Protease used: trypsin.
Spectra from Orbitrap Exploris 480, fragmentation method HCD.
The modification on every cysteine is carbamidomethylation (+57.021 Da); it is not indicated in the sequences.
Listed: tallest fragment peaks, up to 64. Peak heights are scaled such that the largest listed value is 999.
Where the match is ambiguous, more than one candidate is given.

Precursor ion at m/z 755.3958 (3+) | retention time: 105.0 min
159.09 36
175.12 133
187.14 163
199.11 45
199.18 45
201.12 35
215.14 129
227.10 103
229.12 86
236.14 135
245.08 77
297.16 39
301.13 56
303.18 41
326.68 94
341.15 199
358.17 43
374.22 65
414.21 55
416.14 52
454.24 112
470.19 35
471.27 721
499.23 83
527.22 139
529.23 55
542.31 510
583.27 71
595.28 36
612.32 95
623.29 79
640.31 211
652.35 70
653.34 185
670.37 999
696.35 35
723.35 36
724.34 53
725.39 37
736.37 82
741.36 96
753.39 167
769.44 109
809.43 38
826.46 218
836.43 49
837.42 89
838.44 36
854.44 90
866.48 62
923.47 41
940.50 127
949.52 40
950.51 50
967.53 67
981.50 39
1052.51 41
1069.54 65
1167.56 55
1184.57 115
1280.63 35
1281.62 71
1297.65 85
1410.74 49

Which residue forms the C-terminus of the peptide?
It is arginine (R).

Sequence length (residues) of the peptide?
The peptide is 20 residues long.

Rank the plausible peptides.
LTPENWLILDENGVQAPAQR (secure)

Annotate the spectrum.
159.09: imm. W | 175.12: y1 | 187.14: a2 | 199.11: internal TP | 201.12: internal LD-CO | 215.14: b2 | 227.10: internal PE | 229.12: internal LD | 236.14: y4++ | 245.08: internal DE | 297.16: internal QAP | 301.13: internal NW | 303.18: y2 | 341.15: internal PEN | 374.22: y3 | 414.21: internal NWL | 416.14: internal DENG | 454.24: y4-NH3 | 471.27: y4 | 527.22: internal PENW | 542.31: y5 | 640.31: internal PENWL | 653.34: y6-NH3 | 670.37: y6 | 723.35: b6-H2O | 724.34: b6-NH3 | 741.36: b6 | 753.39: internal PENWLI | 769.44: y7 | 809.43: y8-NH3 | 826.46: y8 | 836.43: b7-H2O | 837.42: b7-NH3 | 854.44: b7 | 923.47: y9-NH3 | 940.50: y9 | 949.52: b8-H2O | 967.53: b8 | 1052.51: y10-NH3 | 1069.54: y10 | 1184.57: y11 | 1280.63: y12-NH3 | 1297.65: y12 | 1410.74: y13